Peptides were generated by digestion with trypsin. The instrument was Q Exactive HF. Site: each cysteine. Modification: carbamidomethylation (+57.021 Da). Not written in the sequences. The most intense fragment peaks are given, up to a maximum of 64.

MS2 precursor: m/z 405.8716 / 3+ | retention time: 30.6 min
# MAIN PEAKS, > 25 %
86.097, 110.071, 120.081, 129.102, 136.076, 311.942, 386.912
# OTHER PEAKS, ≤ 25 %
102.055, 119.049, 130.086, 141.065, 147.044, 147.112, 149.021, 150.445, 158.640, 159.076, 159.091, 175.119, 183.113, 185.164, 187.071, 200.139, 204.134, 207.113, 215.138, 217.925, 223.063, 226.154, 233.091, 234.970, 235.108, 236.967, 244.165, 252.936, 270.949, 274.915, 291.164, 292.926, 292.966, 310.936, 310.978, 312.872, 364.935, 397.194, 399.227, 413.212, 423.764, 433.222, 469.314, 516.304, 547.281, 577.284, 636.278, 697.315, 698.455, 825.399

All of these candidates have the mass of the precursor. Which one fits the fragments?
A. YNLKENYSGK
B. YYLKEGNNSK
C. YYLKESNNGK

A

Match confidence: 99%
Fragment ions: 86.097 imm(L/I) | 102.055 imm(E) | 129.102 y1-18 | 130.086 y1-17 | 136.076 imm(Y) | 147.112 y1 | 204.134 y2 | 291.164 y3 | 413.212 y7^2 | 697.315 y6 | 825.399 y7